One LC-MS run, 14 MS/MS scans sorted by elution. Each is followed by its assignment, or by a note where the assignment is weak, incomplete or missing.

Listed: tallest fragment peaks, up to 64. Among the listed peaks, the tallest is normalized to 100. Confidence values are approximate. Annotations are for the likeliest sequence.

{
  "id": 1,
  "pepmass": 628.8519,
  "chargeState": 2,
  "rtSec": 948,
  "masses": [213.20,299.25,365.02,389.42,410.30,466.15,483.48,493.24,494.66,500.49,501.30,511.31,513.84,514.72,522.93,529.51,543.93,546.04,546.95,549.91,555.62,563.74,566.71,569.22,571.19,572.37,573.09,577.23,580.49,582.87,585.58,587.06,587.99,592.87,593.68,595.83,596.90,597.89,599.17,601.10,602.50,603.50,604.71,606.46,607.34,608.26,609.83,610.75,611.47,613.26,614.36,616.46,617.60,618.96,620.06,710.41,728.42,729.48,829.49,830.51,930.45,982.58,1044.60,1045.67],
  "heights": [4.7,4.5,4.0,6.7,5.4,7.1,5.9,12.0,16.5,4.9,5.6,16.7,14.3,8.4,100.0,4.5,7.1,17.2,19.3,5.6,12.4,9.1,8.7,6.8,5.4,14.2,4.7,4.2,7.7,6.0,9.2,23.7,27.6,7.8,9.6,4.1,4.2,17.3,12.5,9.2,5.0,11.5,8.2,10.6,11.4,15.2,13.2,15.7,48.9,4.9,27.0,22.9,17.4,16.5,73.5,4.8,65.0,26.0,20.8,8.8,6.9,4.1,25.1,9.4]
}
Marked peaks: y4 (389.42) | y7 +PGK[Carbamidomethyl] (728.42) | y7^2+ (365.02) | y8 +T (829.49) | y9 +T (930.45) | y11 +GG (1044.60) | y11^2+ (522.93) | y12^2+ +V (572.37) | b2 +LV (213.20) | b6 (529.51) | b11 (982.58) | y6-NH3 (614.36) | y7-H2O (710.41) | b5-H2O (410.30) | b6-H2O (511.31) | b7-H2O (608.26) | a4 (299.25) | a6 (501.30) | prec-H2O^2+ (620.06) | y7 iso1 (729.48) | y8 iso1 (830.51) | y11 iso1 (1045.67)
Putative peptide: LVGGTTPGK[Carbamidomethyl]GGQK, probability 0.70; alternatively another sequence or form, probability 0.30

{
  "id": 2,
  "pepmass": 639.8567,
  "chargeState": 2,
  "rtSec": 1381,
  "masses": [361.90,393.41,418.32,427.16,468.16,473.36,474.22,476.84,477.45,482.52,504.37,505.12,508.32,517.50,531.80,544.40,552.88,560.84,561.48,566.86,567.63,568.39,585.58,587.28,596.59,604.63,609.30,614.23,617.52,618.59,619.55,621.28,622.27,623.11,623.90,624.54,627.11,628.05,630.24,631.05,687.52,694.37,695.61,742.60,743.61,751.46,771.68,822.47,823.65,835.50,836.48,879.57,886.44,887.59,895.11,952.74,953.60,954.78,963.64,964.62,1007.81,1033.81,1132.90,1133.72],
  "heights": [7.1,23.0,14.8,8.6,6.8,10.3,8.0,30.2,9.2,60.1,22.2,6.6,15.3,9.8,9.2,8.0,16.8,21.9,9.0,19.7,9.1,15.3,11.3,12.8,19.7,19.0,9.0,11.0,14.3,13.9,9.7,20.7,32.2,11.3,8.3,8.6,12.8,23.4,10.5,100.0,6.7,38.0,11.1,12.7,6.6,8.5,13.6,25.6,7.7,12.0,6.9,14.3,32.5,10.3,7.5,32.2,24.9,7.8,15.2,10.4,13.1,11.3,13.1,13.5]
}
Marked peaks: nothing assigned
Putative peptide: not identified

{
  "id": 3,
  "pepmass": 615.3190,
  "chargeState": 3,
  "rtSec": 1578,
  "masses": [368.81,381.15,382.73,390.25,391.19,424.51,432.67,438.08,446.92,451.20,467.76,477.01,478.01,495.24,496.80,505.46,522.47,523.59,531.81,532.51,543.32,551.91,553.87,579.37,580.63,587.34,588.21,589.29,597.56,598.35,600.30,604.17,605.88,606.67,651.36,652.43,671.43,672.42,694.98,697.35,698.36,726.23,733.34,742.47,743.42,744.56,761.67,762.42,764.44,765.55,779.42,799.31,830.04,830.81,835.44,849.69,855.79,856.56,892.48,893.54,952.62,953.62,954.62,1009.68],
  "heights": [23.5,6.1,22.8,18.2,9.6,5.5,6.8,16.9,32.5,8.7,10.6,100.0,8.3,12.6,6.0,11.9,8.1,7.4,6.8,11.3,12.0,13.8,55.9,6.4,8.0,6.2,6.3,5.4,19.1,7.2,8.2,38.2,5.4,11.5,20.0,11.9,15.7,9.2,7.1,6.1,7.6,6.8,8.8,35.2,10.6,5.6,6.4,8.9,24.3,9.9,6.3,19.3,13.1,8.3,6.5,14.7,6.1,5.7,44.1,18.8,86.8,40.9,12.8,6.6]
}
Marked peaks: y5 (543.32) | y6 +Q (671.43) | y7 +A (742.47) | y9 +PL (952.62) | y9^2+ (477.01) | y11^2+ +IQ (597.56) | y13^2+ +AE (697.35) | y15^2+ +H[Carbamidomethyl]A (830.04) | y15^3+ (553.87) | b4 (451.20) | b7 +AEI (764.44) | b7^2+ (382.73) | b8 +Q (892.48) | b8^2+ (446.92) | b9^2+ +P (495.24) | b10^2+ +L (551.91) | b11^2+ +A (587.34) | b13^2+ +QS (694.98) | b15^2+ +HA (799.31) | b16^2+ +T (849.69) | y10-H2O^2+ (531.81) | b6 or b12^2+ (651.36) | y7 iso1 (743.42) | b7 iso1 (765.55) | b8 iso1 (893.54) | y9 iso1 (953.62)
Putative peptide: GQH[Carbamidomethyl]AAEIQPLAQSHATK, probability 0.65; alternatively [Carbamidomethyl]-GQHAAEIQPLAQSHATK, probability 0.05; alternatively another sequence or form, probability 0.30
Positional isomers that this scan does not fully resolve.

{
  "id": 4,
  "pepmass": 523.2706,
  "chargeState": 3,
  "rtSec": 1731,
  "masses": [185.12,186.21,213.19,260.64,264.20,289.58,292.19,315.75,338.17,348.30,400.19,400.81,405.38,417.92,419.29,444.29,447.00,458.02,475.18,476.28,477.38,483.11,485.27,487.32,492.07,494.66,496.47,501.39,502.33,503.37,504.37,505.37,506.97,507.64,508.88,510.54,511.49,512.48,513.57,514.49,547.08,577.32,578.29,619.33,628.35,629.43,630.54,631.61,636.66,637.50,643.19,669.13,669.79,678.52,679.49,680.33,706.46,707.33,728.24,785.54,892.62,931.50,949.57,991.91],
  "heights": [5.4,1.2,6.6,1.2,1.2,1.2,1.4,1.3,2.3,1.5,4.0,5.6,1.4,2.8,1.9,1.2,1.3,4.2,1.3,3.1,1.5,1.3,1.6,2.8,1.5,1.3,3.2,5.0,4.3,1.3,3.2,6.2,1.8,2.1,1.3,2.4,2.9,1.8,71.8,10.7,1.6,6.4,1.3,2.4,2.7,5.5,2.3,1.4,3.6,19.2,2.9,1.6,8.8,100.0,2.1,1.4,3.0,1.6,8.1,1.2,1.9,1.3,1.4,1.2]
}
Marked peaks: nothing assigned
Putative peptide: not identified

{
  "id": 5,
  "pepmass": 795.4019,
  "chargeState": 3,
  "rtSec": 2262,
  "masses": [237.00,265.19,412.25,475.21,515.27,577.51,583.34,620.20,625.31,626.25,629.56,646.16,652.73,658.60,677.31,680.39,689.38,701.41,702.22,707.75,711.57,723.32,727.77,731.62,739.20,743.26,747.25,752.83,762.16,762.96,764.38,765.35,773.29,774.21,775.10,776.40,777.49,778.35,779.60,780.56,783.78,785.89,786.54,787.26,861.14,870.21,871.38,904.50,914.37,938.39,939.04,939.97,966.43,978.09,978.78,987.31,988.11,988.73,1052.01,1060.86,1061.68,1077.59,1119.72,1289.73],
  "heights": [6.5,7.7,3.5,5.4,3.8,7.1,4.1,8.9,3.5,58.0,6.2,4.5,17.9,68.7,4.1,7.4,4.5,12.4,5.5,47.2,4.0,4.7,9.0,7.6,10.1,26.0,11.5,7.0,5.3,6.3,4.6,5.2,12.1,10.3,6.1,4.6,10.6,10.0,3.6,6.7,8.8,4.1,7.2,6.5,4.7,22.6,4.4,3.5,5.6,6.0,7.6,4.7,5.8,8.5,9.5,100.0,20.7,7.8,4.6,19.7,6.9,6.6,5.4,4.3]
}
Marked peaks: y5 (583.34) | y6 +K (711.57) | y11^2+ (577.51) | y13^2+ +SH (689.38) | y14^2+ +V (739.20) | y16^2+ +FD (870.21) | y17^3+ +H (626.25) | y18^2+ +P (987.31) | y18^3+ (658.60) | y19^2+ +F (1060.86) | y19^3+ (707.75) | b2 +TY (265.19) | b3 +F (412.25) | b20^2+ (1119.72) | y18-H2O^2+ (978.09) | y18-H2O^3+ or y18-NH3^3+ (652.73)
Putative peptide: TYFPHFDVSHGSAQVKGH[Carbamidomethyl]GKK, probability 0.35; alternatively TYFPHFDVSHGSAQVKGHGK[Carbamidomethyl]K, probability 0.30; alternatively another sequence or form, probability 0.35
Positional isomers that this scan does not fully resolve.

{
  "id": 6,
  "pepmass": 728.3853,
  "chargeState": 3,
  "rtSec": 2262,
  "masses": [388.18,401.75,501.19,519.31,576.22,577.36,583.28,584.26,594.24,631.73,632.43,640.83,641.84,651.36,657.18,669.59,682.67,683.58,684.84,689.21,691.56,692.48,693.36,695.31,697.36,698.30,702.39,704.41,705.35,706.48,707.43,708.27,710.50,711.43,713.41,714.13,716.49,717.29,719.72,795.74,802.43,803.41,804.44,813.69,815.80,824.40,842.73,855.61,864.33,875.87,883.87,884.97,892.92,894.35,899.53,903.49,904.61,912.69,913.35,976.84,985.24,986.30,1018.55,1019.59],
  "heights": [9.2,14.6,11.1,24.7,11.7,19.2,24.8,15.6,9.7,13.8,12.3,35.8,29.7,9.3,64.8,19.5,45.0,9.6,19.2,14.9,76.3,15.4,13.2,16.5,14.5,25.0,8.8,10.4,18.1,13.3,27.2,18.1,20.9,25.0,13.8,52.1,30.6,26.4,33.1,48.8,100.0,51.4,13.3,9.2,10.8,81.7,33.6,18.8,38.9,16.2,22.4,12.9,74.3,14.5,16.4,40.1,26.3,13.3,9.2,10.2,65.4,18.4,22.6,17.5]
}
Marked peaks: y3 +VNR (388.18) | y4 +I (501.19) | y6 +GF (705.35) | y7 +P (802.43) | y8 +T (903.49) | y9 +D (1018.55) | y12^2+ +SC[Carbamidomethyl]K (697.36) | y14^2+ +PV (795.74) | y15^2+ +H (864.33) | y17^2+ +GK[Carbamidomethyl] (985.24) | y17^3+ (657.18) | b5 (594.24) | b9^2+ (519.31) | b10^2+ +K (583.28) | b11^2+ +D (640.83) | b12^2+ or b6 (691.56) | y7 iso1 (803.41) | y8 iso1 (904.61) | y9 iso1 (1019.59)
Putative peptide: TLGK[Carbamidomethyl]HPVSC[Carbamidomethyl]KDTPGFIVNR, probability 0.35; alternatively TLGKH[Carbamidomethyl]PVSC[Carbamidomethyl]KDTPGFIVNR, probability 0.30; alternatively another sequence or form, probability 0.35
Positional isomers that this scan does not fully resolve.

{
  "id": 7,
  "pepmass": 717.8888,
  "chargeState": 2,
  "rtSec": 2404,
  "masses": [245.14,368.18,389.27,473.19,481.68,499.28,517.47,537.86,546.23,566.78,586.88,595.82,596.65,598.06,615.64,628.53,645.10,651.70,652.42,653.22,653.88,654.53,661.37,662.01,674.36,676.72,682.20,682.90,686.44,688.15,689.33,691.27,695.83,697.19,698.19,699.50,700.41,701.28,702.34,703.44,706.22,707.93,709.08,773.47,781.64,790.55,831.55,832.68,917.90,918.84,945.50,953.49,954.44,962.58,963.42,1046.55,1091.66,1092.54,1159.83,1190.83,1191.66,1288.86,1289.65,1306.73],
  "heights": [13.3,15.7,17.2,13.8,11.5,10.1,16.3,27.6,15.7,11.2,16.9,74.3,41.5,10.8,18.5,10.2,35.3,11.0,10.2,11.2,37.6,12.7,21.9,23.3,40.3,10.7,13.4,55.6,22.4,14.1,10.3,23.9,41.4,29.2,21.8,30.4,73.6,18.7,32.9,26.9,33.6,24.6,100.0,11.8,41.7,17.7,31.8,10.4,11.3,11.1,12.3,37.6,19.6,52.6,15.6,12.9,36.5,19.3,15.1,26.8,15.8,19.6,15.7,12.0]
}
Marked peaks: y3 +LEK (389.27) | y4 +K (517.47) | y6 +E[Carbamidomethyl]K (831.55) | y7 +M (962.58) | y8 +E (1091.66) | y9 +V (1190.83) | y9^2+ (595.82) | y10^2+ +M (661.37) | b2 +LM (245.14) | b4 +VE (473.19) | b8 (1046.55) | b10^2+ +LE (645.10) | prec-H2O^2+ (709.08) | y6 iso1 (832.68) | y7 iso1 (963.42) | y8 iso1 (1092.54) | y9 iso1 (1191.66)
Putative peptide: LMVEME[Carbamidomethyl]KKLEK, probability 0.50; alternatively LMVEMEK[Carbamidomethyl]KLEK, probability 0.25; alternatively another sequence or form, probability 0.25
Positional isomers that this scan does not fully resolve.

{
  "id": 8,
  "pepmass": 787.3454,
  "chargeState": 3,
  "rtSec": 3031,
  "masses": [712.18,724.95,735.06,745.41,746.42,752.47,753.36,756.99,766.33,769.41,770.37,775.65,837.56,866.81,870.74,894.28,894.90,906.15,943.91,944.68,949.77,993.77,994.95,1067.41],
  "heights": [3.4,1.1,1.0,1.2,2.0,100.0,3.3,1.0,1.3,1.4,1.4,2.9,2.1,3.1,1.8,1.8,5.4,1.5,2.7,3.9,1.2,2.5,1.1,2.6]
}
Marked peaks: nothing assigned
Putative peptide: unassigned

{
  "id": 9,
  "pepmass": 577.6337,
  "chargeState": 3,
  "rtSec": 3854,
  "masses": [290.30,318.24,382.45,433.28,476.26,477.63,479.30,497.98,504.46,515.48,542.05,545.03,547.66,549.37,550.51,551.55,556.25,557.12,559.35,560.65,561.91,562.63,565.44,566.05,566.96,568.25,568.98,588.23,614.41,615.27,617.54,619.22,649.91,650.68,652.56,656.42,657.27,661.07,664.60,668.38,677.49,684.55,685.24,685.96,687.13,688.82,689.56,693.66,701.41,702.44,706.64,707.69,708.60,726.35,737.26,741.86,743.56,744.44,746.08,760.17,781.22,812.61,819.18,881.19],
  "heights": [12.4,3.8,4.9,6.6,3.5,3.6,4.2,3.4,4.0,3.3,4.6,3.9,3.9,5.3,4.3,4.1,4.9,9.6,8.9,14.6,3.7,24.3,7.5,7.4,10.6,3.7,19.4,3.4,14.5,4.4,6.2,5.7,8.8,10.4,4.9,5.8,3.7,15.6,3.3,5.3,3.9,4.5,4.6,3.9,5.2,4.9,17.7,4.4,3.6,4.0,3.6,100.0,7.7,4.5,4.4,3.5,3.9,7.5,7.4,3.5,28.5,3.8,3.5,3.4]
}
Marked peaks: y10^2+ (614.41) | y12^2+ +DA (707.69) | y13^2+ +F (781.22) | b2 +[Carbamidomethyl]-IF (318.24) | b10^2+ (557.12) | a2 (290.30) | y11^2+ or b11^2+ (649.91)
Putative peptide: [Carbamidomethyl]-IFDAAKAPIQWEER, probability 0.85; alternatively another sequence or form, probability 0.15
Elemental formula: C79H119N21O23
Theoretical neutral mass: 1729.8788 Da

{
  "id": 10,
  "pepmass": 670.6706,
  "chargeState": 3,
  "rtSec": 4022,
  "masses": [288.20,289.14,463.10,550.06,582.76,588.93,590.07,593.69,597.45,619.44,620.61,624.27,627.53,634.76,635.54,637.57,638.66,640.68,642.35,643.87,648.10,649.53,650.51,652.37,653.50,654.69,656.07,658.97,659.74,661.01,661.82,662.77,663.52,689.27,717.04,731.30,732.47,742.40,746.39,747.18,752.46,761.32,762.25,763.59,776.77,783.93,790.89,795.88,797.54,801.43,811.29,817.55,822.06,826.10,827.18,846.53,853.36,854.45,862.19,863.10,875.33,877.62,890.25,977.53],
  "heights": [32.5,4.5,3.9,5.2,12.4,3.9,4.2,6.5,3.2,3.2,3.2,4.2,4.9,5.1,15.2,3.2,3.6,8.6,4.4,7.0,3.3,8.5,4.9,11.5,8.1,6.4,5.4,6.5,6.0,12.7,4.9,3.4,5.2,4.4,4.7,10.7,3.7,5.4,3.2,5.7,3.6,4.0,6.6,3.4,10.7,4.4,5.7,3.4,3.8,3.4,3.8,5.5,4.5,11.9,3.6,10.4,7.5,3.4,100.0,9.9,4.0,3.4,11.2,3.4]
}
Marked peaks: y2 +LR (288.20) | y5 +LFD (663.52) | y9^2+ (582.76) | y10^2+ +D (640.68) | y13^2+ +ELE (826.10) | y14^2+ +K (890.25) | b6 (731.30) | b7 +D (846.53) | b8 +M (977.53) | b14^2+ (862.19) | b6 iso1 (732.47)
Putative peptide: [Carbamidomethyl]-SSKELEDMNQKLFDLR, probability 0.55; alternatively SSKE[Carbamidomethyl]LEDMNQKLFDLR, probability 0.10; alternatively SSK[Carbamidomethyl]ELEDMNQKLFDLR, probability 0.05; alternatively another sequence or form, probability 0.30
Positional isomers that this scan does not fully resolve.

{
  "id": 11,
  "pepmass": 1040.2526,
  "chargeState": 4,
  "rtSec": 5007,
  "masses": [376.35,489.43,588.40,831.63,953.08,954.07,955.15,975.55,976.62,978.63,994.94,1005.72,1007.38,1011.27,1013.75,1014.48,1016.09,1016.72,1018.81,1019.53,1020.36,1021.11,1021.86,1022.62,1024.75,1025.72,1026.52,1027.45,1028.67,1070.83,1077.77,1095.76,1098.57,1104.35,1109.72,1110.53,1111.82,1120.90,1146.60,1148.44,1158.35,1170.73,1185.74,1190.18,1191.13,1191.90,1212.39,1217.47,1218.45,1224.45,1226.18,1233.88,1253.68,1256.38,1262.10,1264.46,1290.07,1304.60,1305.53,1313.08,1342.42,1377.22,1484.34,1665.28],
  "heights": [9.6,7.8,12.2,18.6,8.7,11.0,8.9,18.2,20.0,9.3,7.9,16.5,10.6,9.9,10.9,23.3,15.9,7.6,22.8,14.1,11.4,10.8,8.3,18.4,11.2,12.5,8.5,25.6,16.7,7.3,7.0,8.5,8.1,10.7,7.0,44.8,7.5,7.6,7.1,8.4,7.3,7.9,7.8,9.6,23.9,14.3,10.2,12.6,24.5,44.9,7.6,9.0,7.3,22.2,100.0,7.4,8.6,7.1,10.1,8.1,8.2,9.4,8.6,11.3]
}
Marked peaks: y3 +SNR (376.35) | y4 +I (489.43) | y5 +V (588.40) | y7 +NE (831.63) | y11 (1305.53) | y22^2+ (1226.18) | y27^3+ (1021.11) | y31^3+ (1158.35) | b11 (1098.57) | b20^2+ (1110.53) | b28^2+ (1484.34) | b33^3+ (1191.13) | a12 (1185.74)
Putative peptide: AADEVAEGKLNDHFPLVVWQTGSGTQ[Deamidated]TNM[Oxidation]NVNEVISNR, probability 0.20; alternatively AADEVAEGKLNDHFPLVVWQTGSGTQTN[Deamidated]M[Oxidation]NVNEVISNR, probability 0.15; alternatively AADEVAEGKLNDHFPLVVWQ[Deamidated]TGSGTQTNM[Oxidation]NVNEVISNR, probability 0.10; alternatively AADEVAEGKLN[Deamidated]DHFPLVVWQTGSGTQTNM[Oxidation]NVNEVISNR, probability 0.10; alternatively another sequence or form, probability 0.45
Positional isomers that this scan does not fully resolve.

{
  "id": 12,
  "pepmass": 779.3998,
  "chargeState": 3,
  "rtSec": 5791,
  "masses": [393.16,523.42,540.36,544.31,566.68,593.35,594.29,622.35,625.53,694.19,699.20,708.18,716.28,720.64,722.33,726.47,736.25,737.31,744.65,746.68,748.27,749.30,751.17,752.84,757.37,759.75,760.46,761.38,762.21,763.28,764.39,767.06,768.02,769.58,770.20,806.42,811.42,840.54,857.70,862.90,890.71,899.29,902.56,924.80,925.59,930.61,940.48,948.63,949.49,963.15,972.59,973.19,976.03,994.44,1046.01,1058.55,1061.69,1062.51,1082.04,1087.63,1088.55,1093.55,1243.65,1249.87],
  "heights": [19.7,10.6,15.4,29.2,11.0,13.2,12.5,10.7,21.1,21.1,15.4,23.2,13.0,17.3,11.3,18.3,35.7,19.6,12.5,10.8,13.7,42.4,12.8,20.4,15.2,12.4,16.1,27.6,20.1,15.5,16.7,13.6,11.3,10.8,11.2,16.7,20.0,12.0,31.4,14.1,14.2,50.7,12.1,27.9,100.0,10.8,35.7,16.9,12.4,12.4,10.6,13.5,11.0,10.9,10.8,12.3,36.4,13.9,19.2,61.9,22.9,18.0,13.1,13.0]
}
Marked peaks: y3 +FAR (393.16) | y5 +EA (593.35) | y6 +W[Dioxidation] (811.42) | y7 +E (940.48) | y8 +F (1087.63) | y10 +GV (1243.65) | y10^2+ (622.35) | y12^2+ +PV (720.64) | y13^2+ +G (749.30) | y15^2+ +WN (899.29) | y16^2+ +V (948.63) | b5 (540.36) | b6 +W (726.47) | b7 +N (840.54) | b9 +GP (994.44) | b10 +V (1093.55) | b12 +GV (1249.87) | b12^2+ (625.53) | b13^2+ +F (699.20) | b17^2+ (972.59) | b18^2+ +F (1046.01) | y8 iso1 (1088.55)
Putative peptide: AKQIVWNGPVGVFEW[Dioxidation]EAFAR, probability 0.90
Elemental formula: C110H158N28O29
Theoretical neutral mass: 2335.1750 Da

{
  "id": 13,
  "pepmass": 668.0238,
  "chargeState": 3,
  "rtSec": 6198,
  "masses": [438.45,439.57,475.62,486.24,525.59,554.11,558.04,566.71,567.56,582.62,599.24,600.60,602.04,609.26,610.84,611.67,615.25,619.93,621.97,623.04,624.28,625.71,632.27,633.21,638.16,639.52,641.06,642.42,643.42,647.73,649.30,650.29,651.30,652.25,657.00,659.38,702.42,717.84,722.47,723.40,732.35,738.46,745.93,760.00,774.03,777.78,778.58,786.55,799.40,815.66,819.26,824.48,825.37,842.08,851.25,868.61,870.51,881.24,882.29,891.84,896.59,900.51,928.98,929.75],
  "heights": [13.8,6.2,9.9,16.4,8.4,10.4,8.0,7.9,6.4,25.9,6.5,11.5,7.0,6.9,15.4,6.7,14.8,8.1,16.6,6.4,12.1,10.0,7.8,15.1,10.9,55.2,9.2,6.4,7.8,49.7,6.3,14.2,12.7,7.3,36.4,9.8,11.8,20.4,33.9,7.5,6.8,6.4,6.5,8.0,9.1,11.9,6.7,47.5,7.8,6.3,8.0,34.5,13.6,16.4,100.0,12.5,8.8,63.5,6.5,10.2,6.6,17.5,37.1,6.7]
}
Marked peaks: y4 (486.24) | y5 +I (599.24) | y7 +EA (799.40) | y8 +A (870.51) | y11^2+ +KMI (621.97) | y14^2+ +FEE (824.48) | b12^2+ (702.42) | b16^2+ (928.98)
Putative peptide: [Carbamyl]-ITPFEEKMIAEAIPELK, probability 0.75; alternatively ITPFEEK[Carbamyl]MIAEAIPELK, probability 0.05; alternatively another sequence or form, probability 0.20
Positional isomers that this scan does not fully resolve.

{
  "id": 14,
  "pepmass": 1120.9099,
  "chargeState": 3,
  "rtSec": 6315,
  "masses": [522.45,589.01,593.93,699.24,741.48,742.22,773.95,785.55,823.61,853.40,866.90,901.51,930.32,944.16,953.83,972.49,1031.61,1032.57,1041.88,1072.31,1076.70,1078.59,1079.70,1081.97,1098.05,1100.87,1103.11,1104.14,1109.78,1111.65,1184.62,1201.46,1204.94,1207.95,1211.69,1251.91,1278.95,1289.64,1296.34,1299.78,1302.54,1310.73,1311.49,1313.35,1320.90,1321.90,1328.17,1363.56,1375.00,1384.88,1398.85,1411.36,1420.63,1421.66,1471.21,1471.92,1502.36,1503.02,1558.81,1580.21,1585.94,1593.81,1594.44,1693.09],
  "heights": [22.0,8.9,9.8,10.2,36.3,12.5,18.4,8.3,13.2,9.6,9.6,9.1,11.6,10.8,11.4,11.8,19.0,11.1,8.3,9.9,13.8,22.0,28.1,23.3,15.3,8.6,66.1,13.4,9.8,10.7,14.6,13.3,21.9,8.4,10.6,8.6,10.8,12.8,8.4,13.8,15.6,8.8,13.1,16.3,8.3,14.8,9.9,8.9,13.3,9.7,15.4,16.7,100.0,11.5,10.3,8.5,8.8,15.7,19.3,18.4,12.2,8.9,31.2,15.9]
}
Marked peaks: y4 (522.45) | y12 (1299.78) | y13 +V (1398.85) | y15^2+ +GN (785.55) | y25^2+ (1310.73) | b8 (741.48) | b13 (1278.95) | b17 (1693.09) | b21^2+ (1031.61) | b28^2+ (1384.88) | b29^2+ +A (1420.63) | b32^2+ +YLA (1593.81) | b29-H2O^2+ (1411.36) | b24^2+ or y23-H2O^2+ (1204.94)
Putative peptide: [Carbamyl]-AALSAGKVPPETIDSVIVGNVMQSSSDAAYLAR, probability 0.25; alternatively AALSAGK[Carbamyl]VPPETIDSVIVGNVMQSSSDAAYLAR, probability 0.10; alternatively another sequence or form, probability 0.65
Positional isomers that this scan does not fully resolve.

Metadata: The sample was sourced from Mus musculus. The proteins were cleaved with trypsin. Instrument used: LTQ Orbitrap Elite. Fragment m/z values are accurate only to about 0.5.